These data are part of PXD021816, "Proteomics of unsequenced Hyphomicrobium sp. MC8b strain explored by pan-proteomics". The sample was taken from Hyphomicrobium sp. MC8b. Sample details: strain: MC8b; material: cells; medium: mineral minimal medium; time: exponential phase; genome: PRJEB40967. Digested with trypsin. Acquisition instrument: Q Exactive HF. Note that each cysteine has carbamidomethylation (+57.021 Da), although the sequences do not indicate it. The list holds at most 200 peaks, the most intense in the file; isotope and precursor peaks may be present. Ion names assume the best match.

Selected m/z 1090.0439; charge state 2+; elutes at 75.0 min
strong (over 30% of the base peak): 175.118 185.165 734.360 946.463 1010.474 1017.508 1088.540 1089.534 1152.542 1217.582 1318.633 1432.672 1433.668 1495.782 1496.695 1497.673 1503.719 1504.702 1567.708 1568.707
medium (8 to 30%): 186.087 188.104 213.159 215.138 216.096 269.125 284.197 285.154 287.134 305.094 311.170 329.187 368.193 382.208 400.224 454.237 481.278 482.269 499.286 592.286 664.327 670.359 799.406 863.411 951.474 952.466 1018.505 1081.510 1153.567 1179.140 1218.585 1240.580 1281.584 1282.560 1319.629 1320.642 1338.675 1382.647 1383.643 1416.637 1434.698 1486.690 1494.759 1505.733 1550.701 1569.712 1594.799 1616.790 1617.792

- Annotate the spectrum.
  175.118 y1 +R | 592.286 y5 | 734.360 y7 +AA | 863.411 y8 +E | 1010.474 y9 +F | 1081.510 y10 +A | 1152.542 y11 +A | 1281.584 y12 +E | 1382.647 y13 +T | 1496.695 y14 +N | 1567.708 y15 +A | 213.159 b2 +IV | 284.197 b3 +A | 499.286 b5 +NT | 670.359 y7-CH4SO | 799.406 y8-CH4SO | 1017.508 y10-CH4SO | 1088.540 y11-CH4SO | 1217.582 y12-CH4SO | 1318.633 y13-CH4SO | 1432.672 y14-CH4SO | 1503.719 y15-CH4SO | 1550.701 y15-NH3 | 1616.790 y16-CH4SO | 481.278 b5-H2O | 185.165 a2 | 269.125 internal-ANT-H2O | 285.154 internal-VAN | 287.134 internal-ANT | 1018.505 y10-CH4SO isotope | 1089.534 y11-CH4SO isotope | 1218.585 y12-CH4SO isotope | 1319.629 y13-CH4SO isotope | 1320.642 y13-CH4SO 2nd isotope | 1383.643 y13 isotope | 1433.668 y14-CH4SO isotope | 1568.707 y15 isotope | 1569.712 y15 2nd isotope | 1617.792 y16-CH4SO isotope

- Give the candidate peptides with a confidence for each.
  1. IVANTLANTEAAFEAAQAM[+15.9949]AR | 99%

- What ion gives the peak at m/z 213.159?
  m/z 213.159 is assigned as b2, that is, the first 2 residues (IV), charge 1+.